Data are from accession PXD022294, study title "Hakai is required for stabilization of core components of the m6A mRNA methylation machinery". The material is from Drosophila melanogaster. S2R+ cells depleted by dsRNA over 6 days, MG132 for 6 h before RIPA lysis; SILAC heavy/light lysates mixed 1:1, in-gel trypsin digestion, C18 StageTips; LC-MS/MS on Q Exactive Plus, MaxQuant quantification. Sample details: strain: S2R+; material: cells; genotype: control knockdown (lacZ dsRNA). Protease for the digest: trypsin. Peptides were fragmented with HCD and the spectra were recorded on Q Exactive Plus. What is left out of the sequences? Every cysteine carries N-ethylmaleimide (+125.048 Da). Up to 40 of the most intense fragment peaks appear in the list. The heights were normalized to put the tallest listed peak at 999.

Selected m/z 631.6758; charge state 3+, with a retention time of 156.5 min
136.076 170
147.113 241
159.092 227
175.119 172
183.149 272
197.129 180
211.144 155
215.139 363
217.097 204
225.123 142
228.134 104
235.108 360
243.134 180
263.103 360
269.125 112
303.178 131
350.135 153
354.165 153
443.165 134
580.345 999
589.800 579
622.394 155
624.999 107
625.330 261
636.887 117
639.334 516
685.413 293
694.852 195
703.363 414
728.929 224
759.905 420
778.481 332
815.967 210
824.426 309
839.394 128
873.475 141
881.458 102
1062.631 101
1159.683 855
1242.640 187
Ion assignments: {"imm Y": 136.076, "y1": 147.113, "internal-PL-28": 183.149, "internal-PL": 211.144, "internal-NL": 228.134, "a2": 235.108, "b2": 263.103, "internal-PGN": 269.125, "b3": 350.135, "y11(2+)": 580.345, "y5": 622.394, "y12(2+)": 636.887, "y13(2+)": 685.413, "y14(2+)": 728.929, "y7": 778.481, "y16(2+)": 815.967, "y17(2+)": 873.475, "y10": 1062.631, "y11": 1159.683}
Candidate sequences:
#1 FDSSSPLPGNLGVALYKK, secure, 99%
Modifications: none; Elemental formula: C87H137N21O26; Precursor mass error: +0.6 ppm; Explained intensity: 51%